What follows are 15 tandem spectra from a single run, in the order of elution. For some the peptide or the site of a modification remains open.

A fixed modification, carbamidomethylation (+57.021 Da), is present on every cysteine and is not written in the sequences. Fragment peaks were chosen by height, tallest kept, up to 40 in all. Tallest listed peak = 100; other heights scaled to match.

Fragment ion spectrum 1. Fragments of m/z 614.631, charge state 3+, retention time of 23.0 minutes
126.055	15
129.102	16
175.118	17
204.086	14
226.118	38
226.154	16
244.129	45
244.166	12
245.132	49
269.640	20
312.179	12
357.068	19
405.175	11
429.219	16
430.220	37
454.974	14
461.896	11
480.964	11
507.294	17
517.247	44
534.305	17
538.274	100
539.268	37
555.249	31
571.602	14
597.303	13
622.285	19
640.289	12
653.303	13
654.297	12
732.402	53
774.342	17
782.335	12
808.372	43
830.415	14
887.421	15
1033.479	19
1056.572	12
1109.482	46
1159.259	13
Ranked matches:
- KPPPSPQPTEEDPEHR as its M+1 isotope | 90%
Modified residues: none | Formula: C79H121N23O28 | Protein's organism: Homo sapiens
Identified fragments: 175.118 [y(1)], 312.179 [y(2)], 538.274 [y(4)], 269.640 [y(4)²⁺], 653.303 [y(5)], 782.335 [y(6)], 1109.482 [y(9)], 555.249 [y(9)²⁺], 808.372 [y(14)²⁺], 571.602 [y(15)³⁺], 226.154 [b(2)], 507.294 [b(5)], 732.402 [b(7)], 226.118 [internal PQ]

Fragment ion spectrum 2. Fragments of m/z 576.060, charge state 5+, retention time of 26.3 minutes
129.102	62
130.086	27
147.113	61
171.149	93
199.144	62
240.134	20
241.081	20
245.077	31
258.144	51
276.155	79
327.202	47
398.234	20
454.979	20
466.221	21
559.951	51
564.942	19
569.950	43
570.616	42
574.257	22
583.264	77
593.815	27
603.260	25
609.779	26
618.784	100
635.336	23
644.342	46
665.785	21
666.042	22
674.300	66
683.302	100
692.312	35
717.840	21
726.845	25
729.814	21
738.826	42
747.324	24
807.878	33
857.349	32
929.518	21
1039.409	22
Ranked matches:
- VVQAPKEEEEDEQEASEEKASEEEK | 90%
Modified residues: none | Formula: C117H186N30O54 | Protein's organism: Homo sapiens
Identified fragments: 147.113 [y(1)], 276.155 [y(2)], 692.312 [y(6)], 583.264 [y(10)²⁺], 618.784 [y(11)²⁺], 683.302 [y(12)²⁺], 199.144 [b(2)], 327.202 [b(3)], 129.102 [y(1)-H2O], 130.086 [y(1)-NH3], 258.144 [y(2)-H2O], 603.260 [y(5)-H2O], 674.300 [y(6)-H2O], 466.221 [y(8)-H2O²⁺], 574.257 [y(10)-H2O²⁺], 609.779 [y(11)-H2O²⁺], 738.826 [y(13)-NH3²⁺], 171.149 [a(2)], 245.077 [internal ED]

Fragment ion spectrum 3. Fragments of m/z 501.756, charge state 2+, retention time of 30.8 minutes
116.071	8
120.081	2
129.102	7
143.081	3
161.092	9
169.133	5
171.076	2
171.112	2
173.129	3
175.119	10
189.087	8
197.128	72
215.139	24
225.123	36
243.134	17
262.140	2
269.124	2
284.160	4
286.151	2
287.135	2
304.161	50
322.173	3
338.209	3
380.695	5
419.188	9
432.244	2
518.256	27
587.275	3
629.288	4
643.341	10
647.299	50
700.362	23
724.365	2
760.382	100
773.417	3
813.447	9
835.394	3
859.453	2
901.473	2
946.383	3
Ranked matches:
- [Acetyl]-TVIEVDER | 99%
Modified residues: acetylation on the N-terminus | Formula: C42H71N11O17 | Protein's organism: Homo sapiens
Identified fragments: 175.119 [y(1)], 304.161 [y(2)], 419.188 [y(3)], 518.256 [y(4)], 647.299 [y(5)], 760.382 [y(6)], 380.695 [y(6)²⁺], 859.453 [y(7)], 243.134 [b(2)], 286.151 [y(2)-H2O], 287.135 [y(2)-NH3], 629.288 [y(5)-H2O], 225.123 [b(2)-H2O], 338.209 [b(3)-H2O], 116.071 [a(1)], 215.139 [a(2)]

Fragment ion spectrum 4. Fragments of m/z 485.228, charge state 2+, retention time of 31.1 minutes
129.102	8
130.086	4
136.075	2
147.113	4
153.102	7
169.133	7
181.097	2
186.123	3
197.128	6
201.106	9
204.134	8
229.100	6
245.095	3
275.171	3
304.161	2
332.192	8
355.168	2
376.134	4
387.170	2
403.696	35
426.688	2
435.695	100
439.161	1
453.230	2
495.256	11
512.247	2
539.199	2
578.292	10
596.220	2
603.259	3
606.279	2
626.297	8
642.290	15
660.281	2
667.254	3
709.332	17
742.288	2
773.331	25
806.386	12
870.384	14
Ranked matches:
- VPMM[Oxidation]YGAGK | 60%
- VPM[Oxidation]MYGAGK | 40%
Localization is not certain.
Protein's organism: Homo sapiens
Identified fragments, assuming the first: 147.113 [y(1)], 204.134 [y(2)], 275.171 [y(3)], 332.192 [y(4)], 495.256 [y(5)], 642.290 [y(6)], 773.331 [y(7)], 387.170 [y(7)²⁺], 870.384 [y(8)], 435.695 [y(8)²⁺], 197.128 [b(2)], 129.102 [y(1)-H2O], 130.086 [y(1)-NH3], 186.123 [y(2)-H2O], 578.292 [y(6)-CH4SO], 709.332 [y(7)-CH4SO], 355.168 [y(7)-CH4SO²⁺], 806.386 [y(8)-CH4SO], 403.696 [y(8)-CH4SO²⁺], 169.133 [a(2)], 453.230 [parent-CH4SO²⁺], 201.106 [internal PM-CO], 229.100 [internal PM], 376.134 [internal PMM[Oxidation]], 439.161 [internal M[Oxidation]YGA], 539.199 [internal PMM[Oxidation]Y], 596.220 [internal PMM[Oxidation]YG], 667.254 [internal PMM[Oxidation]YGA], 136.075 [Imm-Y]

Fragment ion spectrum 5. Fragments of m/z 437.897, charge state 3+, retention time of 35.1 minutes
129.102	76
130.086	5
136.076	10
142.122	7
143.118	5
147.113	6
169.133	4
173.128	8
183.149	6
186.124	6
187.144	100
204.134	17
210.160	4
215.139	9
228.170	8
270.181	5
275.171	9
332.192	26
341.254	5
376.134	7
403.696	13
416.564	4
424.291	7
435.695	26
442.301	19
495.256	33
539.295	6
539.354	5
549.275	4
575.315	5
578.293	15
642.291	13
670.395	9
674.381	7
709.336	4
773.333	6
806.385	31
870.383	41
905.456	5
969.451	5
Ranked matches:
- TIKVPMM[Oxidation]YGAGK | 99%
Modified residues: oxidation on M7 | Formula: C58H98N14O16S2 | Protein's organism: Homo sapiens
Identified fragments: 147.113 [y(1)], 204.134 [y(2)], 275.171 [y(3)], 332.192 [y(4)], 495.256 [y(5)], 642.291 [y(6)], 773.333 [y(7)], 870.383 [y(8)], 435.695 [y(8)²⁺], 969.451 [y(9)], 549.275 [y(10)²⁺], 215.139 [b(2)], 442.301 [b(4)], 539.354 [b(5)], 270.181 [b(5)²⁺], 670.395 [b(6)], 129.102 [y(1)-H2O], 130.086 [y(1)-NH3], 186.124 [y(2)-H2O], 578.293 [y(6)-CH4SO], 709.336 [y(7)-CH4SO], 806.385 [y(8)-CH4SO], 403.696 [y(8)-CH4SO²⁺], 905.456 [y(9)-CH4SO], 424.291 [b(4)-H2O], 187.144 [a(2)], 416.564 [parent-CH4SO³⁺], 228.170 [internal KV], 341.254 [internal IKV], 376.134 [internal PMM[Oxidation]], 136.076 [Imm-Y]

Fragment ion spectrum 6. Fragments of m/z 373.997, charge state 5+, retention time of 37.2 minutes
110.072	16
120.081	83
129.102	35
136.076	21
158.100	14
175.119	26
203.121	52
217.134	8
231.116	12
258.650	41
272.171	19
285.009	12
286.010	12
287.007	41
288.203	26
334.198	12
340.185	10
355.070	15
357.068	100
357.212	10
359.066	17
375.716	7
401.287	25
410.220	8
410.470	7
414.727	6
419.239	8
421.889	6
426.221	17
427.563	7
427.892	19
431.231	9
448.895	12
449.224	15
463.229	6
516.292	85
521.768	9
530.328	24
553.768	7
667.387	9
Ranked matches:
- FKLDQKYEM[Oxidation]HELLR | 90%
Modified residues: oxidation on M9 | Formula: C84H132N22O24S | Protein's organism: Homo sapiens
Identified fragments: 175.119 [y(1)], 288.203 [y(2)], 401.287 [y(3)], 530.328 [y(4)], 667.387 [y(5)], 334.198 [y(5)²⁺], 553.768 [y(8)²⁺], 463.229 [y(7)-H2O²⁺], 521.768 [y(8)-CH4SO²⁺], 357.212 [internal KLD], 110.072 [Imm-H], 120.081 [Imm-F], 136.076 [Imm-Y]

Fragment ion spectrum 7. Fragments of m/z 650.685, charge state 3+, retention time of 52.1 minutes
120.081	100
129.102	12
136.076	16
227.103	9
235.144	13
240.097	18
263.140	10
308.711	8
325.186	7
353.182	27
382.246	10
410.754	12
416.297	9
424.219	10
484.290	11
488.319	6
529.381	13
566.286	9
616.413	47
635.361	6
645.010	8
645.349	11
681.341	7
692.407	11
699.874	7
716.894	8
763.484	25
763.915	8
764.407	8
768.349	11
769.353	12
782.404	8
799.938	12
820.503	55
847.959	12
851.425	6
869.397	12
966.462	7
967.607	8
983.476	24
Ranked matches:
- [Gln->pyro-Glu]-QQLAKETSNFGFSLLRK | 99%
Modified residues: cyclisation to pyroglutamate on the N-terminus | Formula: C88H140N24O26 | Protein's organism: Homo sapiens
Identified fragments: 416.297 [y(3)], 529.381 [y(4)], 616.413 [y(5)], 308.711 [y(5)²⁺], 763.484 [y(6)], 382.246 [y(6)²⁺], 820.503 [y(7)], 410.754 [y(7)²⁺], 484.290 [y(8)²⁺], 699.874 [y(12)²⁺], 763.915 [y(13)²⁺], 240.097 [b(2)], 353.182 [b(3)], 424.219 [b(4)], 782.404 [b(7)], 983.476 [b(9)], 129.102 [y(1)-H2O], 851.425 [b(8)-H2O], 966.462 [b(9)-NH3], 325.186 [a(3)], 645.010 [parent-NH3³⁺], 120.081 [Imm-F], 645.349 [parent-NH3³⁺+i]

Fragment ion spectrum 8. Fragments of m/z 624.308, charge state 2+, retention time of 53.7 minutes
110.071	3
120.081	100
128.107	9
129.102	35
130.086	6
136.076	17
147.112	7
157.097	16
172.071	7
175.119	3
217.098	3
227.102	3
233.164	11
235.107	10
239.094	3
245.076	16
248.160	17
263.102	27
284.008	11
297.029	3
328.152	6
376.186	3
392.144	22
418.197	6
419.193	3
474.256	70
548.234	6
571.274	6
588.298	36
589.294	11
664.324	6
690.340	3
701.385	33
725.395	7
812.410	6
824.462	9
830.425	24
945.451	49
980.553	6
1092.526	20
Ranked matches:
- [Acetyl]-LFDEINPETK | 99%
Modified residues: acetylation on the N-terminus | Formula: C56H86N12O20 | Protein's organism: Homo sapiens
Identified fragments: 147.112 [y(1)], 248.160 [y(2)], 474.256 [y(4)], 588.298 [y(5)], 701.385 [y(6)], 830.425 [y(7)], 945.451 [y(8)], 1092.526 [y(9)], 418.197 [b(3)], 129.102 [y(1)-H2O], 130.086 [y(1)-NH3], 571.274 [y(5)-NH3], 812.410 [y(7)-H2O], 128.107 [a(1)], 227.102 [internal PE], 235.107 [internal FD-CO], 245.076 [internal DE], 263.102 [internal FD], 328.152 [internal PET], 392.144 [internal FDE], 120.081 [Imm-F]

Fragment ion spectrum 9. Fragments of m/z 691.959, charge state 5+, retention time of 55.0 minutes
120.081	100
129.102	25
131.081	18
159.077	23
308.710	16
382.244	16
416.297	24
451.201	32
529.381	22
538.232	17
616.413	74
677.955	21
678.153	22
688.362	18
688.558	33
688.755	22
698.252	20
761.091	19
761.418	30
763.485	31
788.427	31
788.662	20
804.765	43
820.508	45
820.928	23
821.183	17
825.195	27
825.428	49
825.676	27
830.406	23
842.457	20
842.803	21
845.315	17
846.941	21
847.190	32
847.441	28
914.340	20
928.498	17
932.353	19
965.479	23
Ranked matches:
- ASEEEKAWLMASRQQLAKETSNFGFSLLRK | 90%
Modified residues: none | Formula: C152H243N43O47S | Protein's organism: Homo sapiens
Identified fragments: 416.297 [y(3)], 529.381 [y(4)], 616.413 [y(5)], 308.710 [y(5)²⁺], 763.485 [y(6)], 382.244 [y(6)²⁺], 820.508 [y(7)], 761.091 [y(20)³⁺], 804.765 [y(21)³⁺], 842.457 [y(22)³⁺], 159.077 [b(2)], 965.479 [b(17)²⁺], 830.406 [b(22)³⁺], 129.102 [y(1)-H2O], 131.081 [a(2)], 688.362 [parent-H2O⁵⁺], 688.558 [parent-NH3⁵⁺], 120.081 [Imm-F], 688.755 [parent-NH3⁵⁺+i]

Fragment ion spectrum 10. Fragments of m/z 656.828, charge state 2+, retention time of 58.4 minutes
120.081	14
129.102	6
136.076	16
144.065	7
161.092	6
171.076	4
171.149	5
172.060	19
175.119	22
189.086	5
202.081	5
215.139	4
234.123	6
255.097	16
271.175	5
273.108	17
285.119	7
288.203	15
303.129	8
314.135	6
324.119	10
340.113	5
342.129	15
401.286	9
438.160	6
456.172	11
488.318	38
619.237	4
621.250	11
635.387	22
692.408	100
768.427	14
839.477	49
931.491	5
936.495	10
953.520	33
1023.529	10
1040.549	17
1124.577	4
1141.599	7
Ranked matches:
- [Acetyl]-ETSNFGFSLLR | 99%
Modified residues: acetylation on the N-terminus | Formula: C59H89N15O19 | Protein's organism: Homo sapiens
Identified fragments: 175.119 [y(1)], 288.203 [y(2)], 401.286 [y(3)], 488.318 [y(4)], 635.387 [y(5)], 692.408 [y(6)], 839.477 [y(7)], 953.520 [y(8)], 1040.549 [y(9)], 1141.599 [y(10)], 172.060 [b(1)], 273.108 [b(2)], 621.250 [b(5)], 271.175 [y(2)-NH3], 936.495 [y(8)-NH3], 1023.529 [y(9)-NH3], 1124.577 [y(10)-NH3], 255.097 [b(2)-H2O], 342.129 [b(3)-H2O], 456.172 [b(4)-H2O], 144.065 [a(1)], 161.092 [internal TS-CO], 171.076 [internal TS-H2O], 189.086 [internal TS], 202.081 [internal SN], 285.119 [internal TSN-H2O], 303.129 [internal TSN], 120.081 [Imm-F]

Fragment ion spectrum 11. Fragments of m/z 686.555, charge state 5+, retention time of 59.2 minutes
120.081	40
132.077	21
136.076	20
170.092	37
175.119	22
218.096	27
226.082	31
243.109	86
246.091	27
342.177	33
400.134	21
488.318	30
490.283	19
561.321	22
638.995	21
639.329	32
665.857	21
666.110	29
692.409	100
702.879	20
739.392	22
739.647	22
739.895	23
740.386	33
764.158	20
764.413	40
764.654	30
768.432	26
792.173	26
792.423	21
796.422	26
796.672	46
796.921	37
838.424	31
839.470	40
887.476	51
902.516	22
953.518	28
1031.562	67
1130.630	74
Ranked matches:
- NMEVFFPKFKLDQKYEMHELLRQMGIR as its M+1 isotope | 60%
Identified fragments: 175.119 [y(1)], 838.424 [y(13)²⁺], 887.476 [y(21)³⁺], 246.091 [b(2)], 639.329 [b(15)³⁺], 218.096 [a(2)], 120.081 [Imm-F], 136.076 [Imm-Y]

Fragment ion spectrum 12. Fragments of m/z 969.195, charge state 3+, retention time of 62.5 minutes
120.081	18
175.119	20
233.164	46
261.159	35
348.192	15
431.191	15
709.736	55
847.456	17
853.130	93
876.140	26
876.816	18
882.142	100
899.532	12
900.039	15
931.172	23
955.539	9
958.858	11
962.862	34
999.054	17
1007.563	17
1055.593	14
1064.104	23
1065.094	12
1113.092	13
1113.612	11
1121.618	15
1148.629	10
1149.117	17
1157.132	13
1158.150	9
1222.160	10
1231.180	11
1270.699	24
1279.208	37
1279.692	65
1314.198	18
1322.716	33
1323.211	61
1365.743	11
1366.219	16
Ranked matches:
- IFSPFADLSELSATGRNLQVSRVLQR as its M+1 isotope | 90%
Modified residues: none | Formula: C128H210N38O39 | Protein's organism: Homo sapiens
Identified fragments: 175.119 [y(1)], 899.532 [y(16)²⁺], 1007.563 [y(18)²⁺], 1064.104 [y(19)²⁺], 1121.618 [y(20)²⁺], 1157.132 [y(21)²⁺], 1279.208 [y(23)²⁺], 853.130 [y(23)³⁺], 1322.716 [y(24)²⁺], 882.142 [y(24)³⁺], 931.172 [y(25)³⁺], 261.159 [b(2)], 348.192 [b(3)], 1365.743 [b(25)²⁺], 955.539 [y(17)-NH3²⁺], 999.054 [y(18)-NH3²⁺], 1055.593 [y(19)-NH3²⁺], 1113.092 [y(20)-NH3²⁺], 1148.629 [y(21)-NH3²⁺], 1222.160 [y(22)-NH3²⁺], 1270.699 [y(23)-NH3²⁺], 1314.198 [y(24)-NH3²⁺], 233.164 [a(2)], 962.862 [parent-H2O³⁺], 431.191 [internal PFAD], 120.081 [Imm-F], 900.039 [y(16)²⁺+i], 1323.211 [y(24)²⁺+i]

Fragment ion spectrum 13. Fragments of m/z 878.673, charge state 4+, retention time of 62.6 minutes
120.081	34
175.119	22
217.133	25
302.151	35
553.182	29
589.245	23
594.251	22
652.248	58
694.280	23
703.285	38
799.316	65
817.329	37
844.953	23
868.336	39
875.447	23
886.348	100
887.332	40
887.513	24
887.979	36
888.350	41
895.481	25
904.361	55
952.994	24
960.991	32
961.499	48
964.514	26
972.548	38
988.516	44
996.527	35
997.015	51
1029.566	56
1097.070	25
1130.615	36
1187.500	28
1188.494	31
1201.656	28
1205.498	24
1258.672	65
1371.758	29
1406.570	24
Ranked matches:
- HDGNM[Oxidation]VFSPFGMSLAMTGLMLGATGPTETQIKR | 90%
Modified residues: oxidation on M5 | Formula: C151H243N41O47S4 | Protein's organism: Homo sapiens
Identified fragments: 175.119 [y(1)], 972.548 [y(8)], 1029.566 [y(9)], 1130.615 [y(10)], 1201.656 [y(11)], 1258.672 [y(12)], 1371.758 [y(13)], 952.994 [y(18)²⁺], 988.516 [y(19)²⁺], 817.329 [b(7)], 904.361 [b(8)], 1205.498 [b(11)], 553.182 [b(5)-H2O], 652.248 [b(6)-H2O], 799.316 [b(7)-H2O], 886.348 [b(8)-H2O], 887.332 [b(8)-NH3], 1187.500 [b(11)-H2O], 594.251 [b(11)-H2O²⁺], 703.285 [b(13)-H2O²⁺], 302.151 [internal PFG], 120.081 [Imm-F], 1188.494 [b(11)-H2O+i]

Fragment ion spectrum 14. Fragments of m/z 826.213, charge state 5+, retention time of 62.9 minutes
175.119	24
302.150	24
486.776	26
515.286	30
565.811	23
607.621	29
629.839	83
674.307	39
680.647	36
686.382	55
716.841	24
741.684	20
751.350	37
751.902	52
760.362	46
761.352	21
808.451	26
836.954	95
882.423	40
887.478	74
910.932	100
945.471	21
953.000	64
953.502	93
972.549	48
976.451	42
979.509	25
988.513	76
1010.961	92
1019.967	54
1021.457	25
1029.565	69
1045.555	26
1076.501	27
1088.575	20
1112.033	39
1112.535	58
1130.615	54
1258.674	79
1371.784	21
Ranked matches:
- KISMRHDGNM[Oxidation]VFSPFGMSLAMTGLMLGATGPTETQIKR | 70%
- KISM[Oxidation]RHDGNMVFSPFGMSLAMTGLMLGATGPTETQIKR | 20%
Localization is not certain.
Protein's organism: Homo sapiens
Identified fragments, assuming the first: 175.119 [y(1)], 972.549 [y(8)], 486.776 [y(8)²⁺], 1029.565 [y(9)], 515.286 [y(9)²⁺], 1130.615 [y(10)], 565.811 [y(10)²⁺], 1258.674 [y(12)], 629.839 [y(12)²⁺], 686.382 [y(13)²⁺], 751.902 [y(14)²⁺], 808.451 [y(15)²⁺], 836.954 [y(16)²⁺], 887.478 [y(17)²⁺], 953.000 [y(18)²⁺], 988.513 [y(19)²⁺], 1088.575 [y(21)²⁺], 716.841 [b(12)²⁺], 760.362 [b(13)²⁺], 882.423 [b(15)²⁺], 910.932 [b(16)²⁺], 607.621 [b(16)³⁺], 976.451 [b(17)²⁺], 1019.967 [b(18)²⁺], 1076.501 [b(19)²⁺], 1112.033 [b(20)²⁺], 741.684 [b(20)³⁺], 979.509 [y(19)-H2O²⁺], 751.350 [b(13)-H2O²⁺], 1010.961 [b(18)-H2O²⁺], 302.150 [internal PFG], 953.502 [y(18)²⁺+i], 1112.535 [b(20)²⁺+i]

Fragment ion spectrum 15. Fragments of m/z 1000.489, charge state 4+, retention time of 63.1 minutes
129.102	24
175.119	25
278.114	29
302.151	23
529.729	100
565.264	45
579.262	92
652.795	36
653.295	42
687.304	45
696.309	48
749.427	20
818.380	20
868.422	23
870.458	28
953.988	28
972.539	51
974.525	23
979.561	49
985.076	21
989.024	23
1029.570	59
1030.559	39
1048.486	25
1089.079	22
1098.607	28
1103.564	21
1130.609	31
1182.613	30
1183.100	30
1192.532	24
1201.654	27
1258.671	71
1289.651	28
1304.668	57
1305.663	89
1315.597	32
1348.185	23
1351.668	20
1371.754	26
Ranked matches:
- ISMRHDGNM[Oxidation]VFSPFGMSLAMTGLMLGATGPTETQIKR | 60%
- ISM[Oxidation]RHDGNMVFSPFGMSLAMTGLMLGATGPTETQIKR | 30%
Localization is not certain.
Protein's organism: Homo sapiens
Identified fragments, assuming the first: 175.119 [y(1)], 972.539 [y(8)], 1029.570 [y(9)], 1130.609 [y(10)], 1201.654 [y(11)], 1258.671 [y(12)], 1371.754 [y(13)], 1182.613 [y(23)²⁺], 1304.668 [y(25)²⁺], 1348.185 [y(26)²⁺], 529.729 [b(9)²⁺], 579.262 [b(10)²⁺], 652.795 [b(11)²⁺], 696.309 [b(12)²⁺], 818.380 [b(14)²⁺], 1192.532 [b(22)²⁺], 687.304 [b(12)-H2O²⁺], 302.151 [internal PFG], 653.295 [b(11)²⁺+i]

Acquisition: The biological source of the sample is Homo sapiens. Protein cleavage by trypsin. Frag. method: HCD.